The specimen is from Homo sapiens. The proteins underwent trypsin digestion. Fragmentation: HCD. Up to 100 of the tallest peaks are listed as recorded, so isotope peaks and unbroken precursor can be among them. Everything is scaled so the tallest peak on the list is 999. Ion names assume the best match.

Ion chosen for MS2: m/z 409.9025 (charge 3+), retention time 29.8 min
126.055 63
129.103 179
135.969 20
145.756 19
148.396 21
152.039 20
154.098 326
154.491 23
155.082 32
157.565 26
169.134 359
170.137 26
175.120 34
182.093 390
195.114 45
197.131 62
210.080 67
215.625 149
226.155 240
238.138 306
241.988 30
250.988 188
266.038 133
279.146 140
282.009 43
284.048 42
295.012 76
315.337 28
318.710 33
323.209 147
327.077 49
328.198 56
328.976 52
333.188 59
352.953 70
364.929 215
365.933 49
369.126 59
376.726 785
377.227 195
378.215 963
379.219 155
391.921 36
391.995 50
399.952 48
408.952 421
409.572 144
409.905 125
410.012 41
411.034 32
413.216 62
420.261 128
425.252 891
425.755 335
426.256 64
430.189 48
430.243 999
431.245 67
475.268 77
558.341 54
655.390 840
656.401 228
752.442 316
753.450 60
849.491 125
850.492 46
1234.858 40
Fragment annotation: 155.082 [a2], 169.134 [int(PV-28)], 170.137 [int(PV-28) iso1], 175.120 [y1], 195.114 [int(PP)], 197.131 [int(PV)], 215.625 [y4(2+)], 226.155 [int(PK)], 323.209 [int(PPK)], 328.198 [y6(2+)], 333.188 [y3], 376.726 [y7(2+)], 377.227 [y7(2+) iso1], 413.216 [y4-17], 420.261 [int(PPPK)], 425.252 [y8(2+)], 425.755 [y8(2+) iso1], 426.256 [y8(2+) iso2], 430.243 [y4], 431.245 [y4 iso1], 475.268 [b10-17(2+)], 558.341 [y5], 655.390 [y6], 752.442 [y7], 753.450 [y7 iso1], 849.491 [y8], 850.492 [y8 iso1]
Rank 1: [Gln->pyro-Glu]-QAPVPPPKPASR
Est. probability: 99%
Calculated monoisotopic mass: 1226.6772 Da
Matched intensity: 56%
Backbone bonds with an ion: 7 of 11
Protein's organism: Homo sapiens
Observed mass: 1226.686 Da